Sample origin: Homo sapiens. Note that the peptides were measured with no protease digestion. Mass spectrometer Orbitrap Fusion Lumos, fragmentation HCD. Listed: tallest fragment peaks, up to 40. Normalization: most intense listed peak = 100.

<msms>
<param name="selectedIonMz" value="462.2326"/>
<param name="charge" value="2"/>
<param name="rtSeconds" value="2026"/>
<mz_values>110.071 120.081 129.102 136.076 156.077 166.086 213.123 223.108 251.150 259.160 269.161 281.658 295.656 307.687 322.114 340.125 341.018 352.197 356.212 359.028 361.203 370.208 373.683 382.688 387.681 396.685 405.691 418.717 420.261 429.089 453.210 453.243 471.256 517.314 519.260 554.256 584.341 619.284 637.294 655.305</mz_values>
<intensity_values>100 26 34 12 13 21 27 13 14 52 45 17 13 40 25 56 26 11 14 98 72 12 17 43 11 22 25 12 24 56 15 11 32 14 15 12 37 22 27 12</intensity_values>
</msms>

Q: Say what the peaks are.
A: {"110.07": "Imm-H", "251.15": "y2-H2O", "269.16": "y2", "322.11": "b3-H2O", "340.13": "b3", "352.20": "y3-H2O", "361.20": "y6 2+", "370.21": "y3", "387.68": "b7-H2O 2+", "396.69": "b7 2+", "418.72": "y7 2+", "453.21": "b4", "453.24": "y4-H2O", "471.26": "y4", "554.26": "b5", "584.34": "y5", "637.29": "b6-H2O", "655.31": "b6"}

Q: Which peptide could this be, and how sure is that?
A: SDHLTTHI (prob. 99%)

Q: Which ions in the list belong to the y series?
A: y2, y3, y4, y5, y6 and y7.

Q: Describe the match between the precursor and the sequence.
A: Calculated m/z: 462.2327; error: -0.2 ppm.